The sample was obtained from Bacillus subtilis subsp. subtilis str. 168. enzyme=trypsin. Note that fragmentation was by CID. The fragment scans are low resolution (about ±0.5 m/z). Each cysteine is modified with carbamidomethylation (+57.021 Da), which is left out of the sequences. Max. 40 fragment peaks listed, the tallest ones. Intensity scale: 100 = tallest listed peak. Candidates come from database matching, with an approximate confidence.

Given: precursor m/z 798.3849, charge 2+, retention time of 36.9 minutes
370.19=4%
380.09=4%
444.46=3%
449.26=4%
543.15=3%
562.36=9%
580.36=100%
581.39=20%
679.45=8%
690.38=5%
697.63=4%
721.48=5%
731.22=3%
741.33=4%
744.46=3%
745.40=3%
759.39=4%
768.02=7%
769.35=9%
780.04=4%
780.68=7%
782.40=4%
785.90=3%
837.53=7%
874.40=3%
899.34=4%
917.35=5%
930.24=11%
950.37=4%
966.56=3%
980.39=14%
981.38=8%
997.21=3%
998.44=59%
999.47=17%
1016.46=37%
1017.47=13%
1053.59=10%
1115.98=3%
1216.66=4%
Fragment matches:
y3: 370.19
y5: 580.36
y6: 679.45
y8: 837.53
y9: 966.56
y10: 1053.59
y11: 1216.66
y12^2+: 690.38
b3: 380.09
b4: 543.15
b6: 759.39
b8: 917.35
b9: 1016.46
y5-H2O: 562.36
b6-H2O: 741.33
b8-H2O: 899.34
b9-H2O: 998.44
a6: 731.22
y5 isotope: 581.39
b9-H2O isotope: 999.47
b9 isotope: 1017.47
Possible peptides:
#1 SEYYSEGTVPLHTL: very high
Modifications: none | Chemical formula: C72H106N16O25 | Intensity explained: 76% | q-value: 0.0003 | Observed mass: 1594.755 Da | Cleavage: one end was not made by the enzyme | Order not fixed by the main ion series: S1-E2, G7-T8, P10-L11, H12-L14